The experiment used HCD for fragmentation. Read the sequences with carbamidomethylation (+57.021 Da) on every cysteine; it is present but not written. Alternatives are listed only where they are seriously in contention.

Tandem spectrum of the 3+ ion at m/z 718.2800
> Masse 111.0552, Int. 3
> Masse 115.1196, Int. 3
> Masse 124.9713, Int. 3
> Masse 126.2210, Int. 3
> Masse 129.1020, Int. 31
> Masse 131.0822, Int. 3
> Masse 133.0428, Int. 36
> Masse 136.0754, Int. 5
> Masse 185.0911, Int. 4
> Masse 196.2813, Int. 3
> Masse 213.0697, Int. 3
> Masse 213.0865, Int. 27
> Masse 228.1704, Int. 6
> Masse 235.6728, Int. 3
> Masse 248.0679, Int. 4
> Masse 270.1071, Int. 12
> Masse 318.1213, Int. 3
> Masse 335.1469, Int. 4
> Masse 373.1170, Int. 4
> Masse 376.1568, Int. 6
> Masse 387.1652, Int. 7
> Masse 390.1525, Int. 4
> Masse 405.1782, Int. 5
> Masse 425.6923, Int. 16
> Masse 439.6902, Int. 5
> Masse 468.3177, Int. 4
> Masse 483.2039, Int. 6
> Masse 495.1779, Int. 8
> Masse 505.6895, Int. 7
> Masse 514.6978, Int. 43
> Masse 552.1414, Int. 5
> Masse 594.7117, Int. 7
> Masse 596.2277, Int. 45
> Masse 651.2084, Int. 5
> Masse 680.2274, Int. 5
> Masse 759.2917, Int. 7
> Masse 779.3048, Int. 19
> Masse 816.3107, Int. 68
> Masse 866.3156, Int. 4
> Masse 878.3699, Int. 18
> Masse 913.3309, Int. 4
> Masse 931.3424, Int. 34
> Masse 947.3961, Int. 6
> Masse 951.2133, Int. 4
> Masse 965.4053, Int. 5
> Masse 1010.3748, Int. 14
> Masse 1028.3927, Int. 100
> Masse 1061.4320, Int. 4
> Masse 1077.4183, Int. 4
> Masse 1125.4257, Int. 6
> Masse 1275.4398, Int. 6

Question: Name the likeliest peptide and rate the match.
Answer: VKCDM(+15.99)EVSCPDGYTCCR, high

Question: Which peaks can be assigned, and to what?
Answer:
  133.0428 imm. C(cam)
  136.0754 imm. Y
  185.0911 internal PD-CO
  213.0865 internal PD
  228.1704 b(2)
  248.0679 internal SC
  270.1071 internal PDG
  318.1213 y(2)-NH3
  335.1469 y(2)
  373.1170 internal CPD
  390.1525 b(6) 2+
  439.6902 b(7) 2+
  483.2039 b(8) 2+
  495.1779 y(3)
  505.6895 y(8)-H2O 2+
  514.6978 y(8) 2+
  552.1414 internal CDM(+15.99)E
  594.7117 y(9) 2+
  596.2277 y(4)
  759.2917 y(5)
  779.3048 b(6)
  816.3107 y(6)
  878.3699 b(7)
  913.3309 y(7)-H2O
  931.3424 y(7)
  947.3961 b(8)-H2O
  965.4053 b(8)
  1010.3748 y(8)-H2O
  1028.3927 y(8)
  1061.4320 b(9)-CH4SO
  1125.4257 b(9)
  1275.4398 y(10)

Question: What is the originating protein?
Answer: Progranulin (GRN, P28799), residues 282 to 298.

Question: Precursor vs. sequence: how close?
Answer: Calculated m/z: 718.2790; error: +1.4 ppm.

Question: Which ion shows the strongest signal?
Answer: The peak at m/z 1028.3927 is assigned to y(8), which represents the last 8 residues (PDGYTCCR), charge 1+.

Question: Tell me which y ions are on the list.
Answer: y2, y3, y4, y5, y6, y7, y8, y9 and y10.